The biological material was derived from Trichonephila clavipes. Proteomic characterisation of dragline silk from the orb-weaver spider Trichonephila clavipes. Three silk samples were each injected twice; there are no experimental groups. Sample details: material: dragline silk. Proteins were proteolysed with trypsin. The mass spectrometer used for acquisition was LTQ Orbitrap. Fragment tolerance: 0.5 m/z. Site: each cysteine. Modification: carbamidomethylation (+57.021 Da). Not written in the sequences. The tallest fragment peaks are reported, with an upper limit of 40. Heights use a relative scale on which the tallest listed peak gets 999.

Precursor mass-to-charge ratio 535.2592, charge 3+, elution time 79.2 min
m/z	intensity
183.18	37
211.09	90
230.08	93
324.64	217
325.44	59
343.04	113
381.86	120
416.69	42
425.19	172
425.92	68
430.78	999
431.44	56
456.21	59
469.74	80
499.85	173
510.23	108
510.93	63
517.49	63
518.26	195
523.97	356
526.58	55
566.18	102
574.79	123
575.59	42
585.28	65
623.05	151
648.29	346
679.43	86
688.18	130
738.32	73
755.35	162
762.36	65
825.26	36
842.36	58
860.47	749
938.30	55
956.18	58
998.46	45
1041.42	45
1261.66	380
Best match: DNIIEGISNPEM[+15.9949]QK
Match confidence: strong, 95%
Runners-up: DNIIEGISNP[+15.9949]EMQK (very weak, 5%)
Modified residues: oxidation on M12 | Theoretical neutral mass: 1602.7559 Da | Intensity explained: 44% | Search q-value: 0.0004 | From protein: Spider silk-constituting element SpiCE-NMa1 (SpiCE-NMa1, A0A8X6WFD3) | Protein positions: 72-85 | Organism: Trichonephila clavipes | Neutral mass: 1602.756 Da
Matched peaks under the best match:
m/z 230.08: b2
m/z 324.64: y5(2+)
m/z 343.04: b3
m/z 381.86: y6(2+)
m/z 425.19: y7(2+)
m/z 456.21: b4
m/z 469.74: b9-18(2+)
m/z 510.23: y9(2+)
m/z 518.26: b10-18(2+)
m/z 566.18: y10-17(2+) or y10-18(2+)
m/z 574.79: y10(2+)
m/z 585.28: b5
m/z 648.29: y5
m/z 688.18: y12(2+)
m/z 738.32: b7-17
m/z 755.35: b7
m/z 762.36: y6
m/z 842.36: b8
m/z 1261.66: y11